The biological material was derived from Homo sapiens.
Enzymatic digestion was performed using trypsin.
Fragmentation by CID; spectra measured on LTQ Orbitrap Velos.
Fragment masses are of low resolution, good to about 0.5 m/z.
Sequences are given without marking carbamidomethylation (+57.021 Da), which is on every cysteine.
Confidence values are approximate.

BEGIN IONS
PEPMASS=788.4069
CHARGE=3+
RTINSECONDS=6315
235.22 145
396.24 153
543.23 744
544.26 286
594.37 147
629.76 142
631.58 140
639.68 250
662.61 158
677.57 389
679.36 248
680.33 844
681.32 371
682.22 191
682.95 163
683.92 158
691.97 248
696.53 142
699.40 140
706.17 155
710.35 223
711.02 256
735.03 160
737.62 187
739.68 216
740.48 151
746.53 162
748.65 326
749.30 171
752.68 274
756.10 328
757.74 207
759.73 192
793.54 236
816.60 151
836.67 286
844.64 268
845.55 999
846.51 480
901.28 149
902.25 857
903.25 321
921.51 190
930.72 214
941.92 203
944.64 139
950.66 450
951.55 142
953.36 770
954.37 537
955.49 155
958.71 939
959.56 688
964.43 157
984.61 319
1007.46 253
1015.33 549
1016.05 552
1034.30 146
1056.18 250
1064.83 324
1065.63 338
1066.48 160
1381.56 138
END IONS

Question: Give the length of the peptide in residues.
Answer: It has 20 residues.

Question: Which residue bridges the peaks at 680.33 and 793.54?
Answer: A difference of 113.21 is observed; it matches leucine or isoleucine (L/I), residue mass 113.08.

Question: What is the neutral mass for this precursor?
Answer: M = (m/z − 1.00728) × 3 = 2362.199 Da.

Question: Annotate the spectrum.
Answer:
- 235.22: b2
- 396.24: y3
- 543.23: y4
- 677.57: y17+++
- 680.33: y5
- 681.32: y5 M+1
- 706.17: b13++
- 748.65: y12++
- 759.73: y19+++
- 793.54: y6
- 845.55: y14++
- 902.25: y15++
- 953.36: y7
- 954.37: y7 M+1
- 958.71: y16++
- 964.43: b9-H2O
- 984.61: b17++
- 1015.33: y17++
- 1056.18: y18-H2O++
- 1064.83: y18++
- 1381.56: y11

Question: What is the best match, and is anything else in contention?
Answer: SFVLNLGK[Label:13C(6)15N(2)]DSNNLCLHFNPR[Label:13C(6)15N(4)]
Probability: 99%

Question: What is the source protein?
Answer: Galectin-1 (LGALS1, P09382), residues 30 to 49.